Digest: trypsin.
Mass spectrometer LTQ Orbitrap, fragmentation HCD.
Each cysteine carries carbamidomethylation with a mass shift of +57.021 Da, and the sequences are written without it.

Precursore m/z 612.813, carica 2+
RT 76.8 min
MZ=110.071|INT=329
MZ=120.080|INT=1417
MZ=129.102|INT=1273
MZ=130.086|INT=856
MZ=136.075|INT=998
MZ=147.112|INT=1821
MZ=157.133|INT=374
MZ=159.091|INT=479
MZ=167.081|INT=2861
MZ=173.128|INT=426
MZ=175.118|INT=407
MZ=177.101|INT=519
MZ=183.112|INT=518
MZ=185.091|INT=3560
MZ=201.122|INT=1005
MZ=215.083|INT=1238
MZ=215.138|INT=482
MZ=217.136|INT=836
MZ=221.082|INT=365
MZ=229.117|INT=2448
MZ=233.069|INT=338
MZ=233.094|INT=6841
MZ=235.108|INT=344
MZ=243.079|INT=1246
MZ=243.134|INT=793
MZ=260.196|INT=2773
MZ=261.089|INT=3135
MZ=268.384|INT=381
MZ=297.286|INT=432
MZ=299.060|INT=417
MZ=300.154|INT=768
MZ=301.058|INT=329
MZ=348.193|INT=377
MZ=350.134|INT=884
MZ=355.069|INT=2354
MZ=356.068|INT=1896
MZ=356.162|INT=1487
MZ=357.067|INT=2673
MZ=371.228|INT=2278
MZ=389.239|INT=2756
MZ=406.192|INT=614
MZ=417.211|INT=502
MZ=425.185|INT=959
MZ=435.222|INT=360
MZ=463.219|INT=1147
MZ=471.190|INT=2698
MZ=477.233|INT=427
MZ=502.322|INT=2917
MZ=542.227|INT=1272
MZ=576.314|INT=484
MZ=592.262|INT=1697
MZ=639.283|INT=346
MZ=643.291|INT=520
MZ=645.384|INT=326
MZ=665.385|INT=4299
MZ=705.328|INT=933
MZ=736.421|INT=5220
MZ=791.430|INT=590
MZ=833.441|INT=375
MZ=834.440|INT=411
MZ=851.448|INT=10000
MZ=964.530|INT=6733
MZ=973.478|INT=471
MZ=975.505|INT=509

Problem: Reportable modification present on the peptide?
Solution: Modifications to report: none.

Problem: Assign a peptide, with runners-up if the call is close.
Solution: EMLDAYIELK
Probability: 99%

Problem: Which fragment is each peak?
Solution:
| m/z | ion |
|---|---|
| 129.102 | y1-H2O+ |
| 130.086 | y1-NH3+ |
| 136.075 | Imm-Y |
| 147.112 | y1+ |
| 201.122 | internal-LD-CO |
| 215.138 | internal-IE-CO |
| 229.117 | internal-LD |
| 233.094 | a2+ |
| 235.108 | internal-AY |
| 243.079 | b2-H2O+ |
| 243.134 | internal-IE |
| 260.196 | y2+ |
| 261.089 | b2+ |
| 300.154 | internal-LDA |
| 348.193 | internal-AYI |
| 350.134 | internal-DAY |
| 356.162 | b3-H2O+ |
| 371.228 | y3-H2O+ |
| 389.239 | y3+ |
| 463.219 | internal-LDAY |
| 471.190 | b4-H2O+ |
| 477.233 | internal-AYIE |
| 502.322 | y4+ |
| 542.227 | b5-H2O+ |
| 665.385 | y5+ |
| 736.421 | y6+ |
| 833.441 | y7-H2O+ |
| 851.448 | y7+ |
| 964.530 | y8+ |

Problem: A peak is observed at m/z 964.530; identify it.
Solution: The ion observed at m/z 964.530 is y8+. It represents the last 8 residues (LDAYIELK), charge 1+.

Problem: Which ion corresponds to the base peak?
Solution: The ion y7+ gives the peak at m/z 851.448; it corresponds to the last 7 residues (DAYIELK), charge 1+.